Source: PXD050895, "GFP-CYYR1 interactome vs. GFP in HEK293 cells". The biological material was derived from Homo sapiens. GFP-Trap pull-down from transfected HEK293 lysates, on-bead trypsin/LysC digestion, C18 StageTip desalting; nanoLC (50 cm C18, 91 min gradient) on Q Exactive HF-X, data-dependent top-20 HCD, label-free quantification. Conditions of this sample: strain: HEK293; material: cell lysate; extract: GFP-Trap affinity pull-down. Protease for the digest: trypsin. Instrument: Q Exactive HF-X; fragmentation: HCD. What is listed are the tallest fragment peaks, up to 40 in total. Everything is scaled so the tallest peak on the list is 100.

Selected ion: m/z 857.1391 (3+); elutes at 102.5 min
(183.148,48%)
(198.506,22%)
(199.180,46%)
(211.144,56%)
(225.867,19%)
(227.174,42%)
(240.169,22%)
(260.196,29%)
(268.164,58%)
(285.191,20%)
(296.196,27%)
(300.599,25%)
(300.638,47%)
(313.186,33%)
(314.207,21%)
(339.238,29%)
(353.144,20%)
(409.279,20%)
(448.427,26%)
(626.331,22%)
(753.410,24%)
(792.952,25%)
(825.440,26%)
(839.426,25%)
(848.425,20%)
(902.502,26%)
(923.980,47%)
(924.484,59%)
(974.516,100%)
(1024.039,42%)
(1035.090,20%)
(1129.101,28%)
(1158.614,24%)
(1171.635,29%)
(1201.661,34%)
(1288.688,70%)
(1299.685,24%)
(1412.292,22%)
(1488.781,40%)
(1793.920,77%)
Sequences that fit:
- AALGPLVTGLYDVQAFKFGDFVLK (0.90)
Modifications: none
Precursor error: -1.4 ppm
Explained intensity: 39%
Cleavages seen: 8 of 23
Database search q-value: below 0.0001
Protein match: Uridine 5'-monophosphate synthase (UMPS, P11172)
Organism: Homo sapiens
Assignments: y2 (260.196), internal LGP (268.164), a4 (285.191), internal LVT-H2O (296.196), b4 (313.186), internal LVT (314.207), y7 (825.440), y16 2+ (923.980), y16 2+ isotope (924.484), y17 2+ (974.516), y18 2+ (1024.039), y20 2+ (1129.101), b12 (1171.635), y11 (1299.685)